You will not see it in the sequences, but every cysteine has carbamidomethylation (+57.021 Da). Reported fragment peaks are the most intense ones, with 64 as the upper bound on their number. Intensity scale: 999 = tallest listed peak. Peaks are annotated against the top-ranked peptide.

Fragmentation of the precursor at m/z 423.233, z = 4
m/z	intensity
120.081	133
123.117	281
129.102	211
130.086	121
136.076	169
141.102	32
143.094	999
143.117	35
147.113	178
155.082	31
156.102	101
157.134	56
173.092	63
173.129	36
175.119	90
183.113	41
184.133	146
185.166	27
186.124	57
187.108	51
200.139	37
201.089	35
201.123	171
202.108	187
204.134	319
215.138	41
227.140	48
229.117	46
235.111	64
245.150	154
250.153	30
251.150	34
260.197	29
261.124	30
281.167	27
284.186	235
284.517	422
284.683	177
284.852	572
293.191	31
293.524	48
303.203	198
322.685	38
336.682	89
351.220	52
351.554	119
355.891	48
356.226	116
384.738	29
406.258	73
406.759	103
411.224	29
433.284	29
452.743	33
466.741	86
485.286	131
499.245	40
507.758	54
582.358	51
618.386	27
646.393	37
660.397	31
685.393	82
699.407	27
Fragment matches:
  147.113 y1 +K
  204.134 y2 +G
  303.203 y3 +V
  261.124 b2 +YP
  466.741 b8^2
  129.102 y1-H2O
  130.086 y1-NH3
  186.124 y2-H2O
  187.108 y2-NH3
  136.076 imm Y
Top candidate: YPHLVHGQLNDLVGK
Confidence: 90%
Modified residues: none | Formula: C77H120N22O21 | Calculated monoisotopic mass: 1688.8998 Da | Backbone bonds with an ion: 5 of 14 | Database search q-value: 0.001 | Protein match: Hypoxia up-regulated protein 1 (CELE_T24H7.2, Q22758) | Location: 83-97 | Neutral mass: 1688.903 Da | Order not fixed by the main ion series: Y1-P2, H3-Q8, L9-L12

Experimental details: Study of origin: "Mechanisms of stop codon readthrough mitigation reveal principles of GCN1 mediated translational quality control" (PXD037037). Species listed for the study: Caenorhabditis elegans and Homo sapiens. Proteins were digested with trypsin. Spectra were recorded on Q Exactive HF using HCD fragmentation.